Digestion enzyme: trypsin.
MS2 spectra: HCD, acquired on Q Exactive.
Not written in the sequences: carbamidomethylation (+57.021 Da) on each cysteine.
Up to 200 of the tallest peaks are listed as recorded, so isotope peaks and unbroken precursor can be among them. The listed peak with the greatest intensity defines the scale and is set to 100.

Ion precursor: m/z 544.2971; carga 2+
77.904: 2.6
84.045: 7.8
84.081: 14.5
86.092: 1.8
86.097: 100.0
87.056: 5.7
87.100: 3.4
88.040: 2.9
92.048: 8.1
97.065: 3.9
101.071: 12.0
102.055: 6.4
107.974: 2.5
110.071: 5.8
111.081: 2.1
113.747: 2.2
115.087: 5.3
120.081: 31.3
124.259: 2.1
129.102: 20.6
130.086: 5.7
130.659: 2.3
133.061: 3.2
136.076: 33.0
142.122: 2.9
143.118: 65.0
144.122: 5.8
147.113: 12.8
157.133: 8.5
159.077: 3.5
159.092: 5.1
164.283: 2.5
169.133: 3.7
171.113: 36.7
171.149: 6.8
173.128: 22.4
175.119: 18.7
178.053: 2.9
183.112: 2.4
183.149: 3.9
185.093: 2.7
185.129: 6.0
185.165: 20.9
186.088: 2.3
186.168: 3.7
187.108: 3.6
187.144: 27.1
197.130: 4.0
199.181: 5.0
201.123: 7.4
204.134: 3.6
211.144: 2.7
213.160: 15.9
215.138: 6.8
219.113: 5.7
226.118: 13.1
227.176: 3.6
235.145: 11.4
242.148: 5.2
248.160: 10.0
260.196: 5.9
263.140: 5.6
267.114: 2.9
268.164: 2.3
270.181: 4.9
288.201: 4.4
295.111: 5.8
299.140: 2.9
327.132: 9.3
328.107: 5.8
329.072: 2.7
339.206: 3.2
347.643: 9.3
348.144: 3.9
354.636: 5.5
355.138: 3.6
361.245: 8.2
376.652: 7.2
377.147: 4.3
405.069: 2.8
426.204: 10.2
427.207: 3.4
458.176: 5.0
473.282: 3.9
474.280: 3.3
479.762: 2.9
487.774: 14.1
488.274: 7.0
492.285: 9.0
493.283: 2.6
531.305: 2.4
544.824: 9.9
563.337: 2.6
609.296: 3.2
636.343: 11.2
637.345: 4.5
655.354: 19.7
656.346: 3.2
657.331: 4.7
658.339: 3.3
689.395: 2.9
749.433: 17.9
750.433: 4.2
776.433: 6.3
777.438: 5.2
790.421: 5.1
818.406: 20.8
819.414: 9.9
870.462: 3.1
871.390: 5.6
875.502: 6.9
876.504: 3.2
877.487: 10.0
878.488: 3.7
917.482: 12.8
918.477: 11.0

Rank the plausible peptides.
AVVYYMLTK
Posterior probability: 99%

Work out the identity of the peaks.
mz,ion
84.08,K-NH3 immonium
86.10,L/I immonium
87.10,L/I immonium 13C
129.10,y1-H2O
130.09,y1-NH3
136.08,Y immonium
143.12,a2
144.12,a2 13C
147.11,y1
171.11,b2
248.16,y2
270.18,b3
361.25,y3
426.20,internal VYY
427.21,internal VYY 13C
458.18,internal YYM
492.29,y4
655.35,y5
818.41,y6
819.41,y6 13C
917.48,y7
918.48,y7 13C